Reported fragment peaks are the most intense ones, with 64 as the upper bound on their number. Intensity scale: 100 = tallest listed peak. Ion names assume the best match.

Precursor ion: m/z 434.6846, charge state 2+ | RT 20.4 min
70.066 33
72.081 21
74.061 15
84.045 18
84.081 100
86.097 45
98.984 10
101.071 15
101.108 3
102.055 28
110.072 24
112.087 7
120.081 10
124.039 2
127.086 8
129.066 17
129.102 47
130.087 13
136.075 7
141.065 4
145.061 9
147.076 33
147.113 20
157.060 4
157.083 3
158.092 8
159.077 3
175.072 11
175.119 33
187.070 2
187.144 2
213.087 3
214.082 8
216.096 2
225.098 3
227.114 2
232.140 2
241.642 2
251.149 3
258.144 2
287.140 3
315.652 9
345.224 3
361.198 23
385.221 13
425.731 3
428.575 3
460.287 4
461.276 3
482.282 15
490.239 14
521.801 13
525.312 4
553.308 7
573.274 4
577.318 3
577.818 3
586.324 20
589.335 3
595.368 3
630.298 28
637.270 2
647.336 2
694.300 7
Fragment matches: 175.119 (y1 +R) | 361.198 (y2 +W) | 490.239 (y3 +E) | 637.270 (y4 +M(+15.99)) | 694.300 (y5 +G) | 175.072 (b2 +SS) | 158.092 (y1-NH3) | 573.274 (y4-CH4SO) | 630.298 (y5-CH4SO) | 157.060 (b2-H2O) | 214.082 (b3-H2O) | 147.076 (a2) | 84.045 (Imm-E-H2O) | 102.055 (Imm-E) | 112.087 (Imm-R-NH3)
Best match: SSGM(+15.99)EWR
Assignment confidence: 99%
PTMs: oxidation on M4
Share of listed intensity explained: 29%
From protein: Fascin (DPMN_023724, A0A9D4LMM8)
Location: 11-17
Protein's organism: Dreissena polymorpha
Precursor neutral mass: 867.355 Da

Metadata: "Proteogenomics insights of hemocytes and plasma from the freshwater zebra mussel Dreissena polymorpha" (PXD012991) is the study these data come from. Derived from Dreissena polymorpha. The digesting enzyme was trypsin. Instrument: Q Exactive.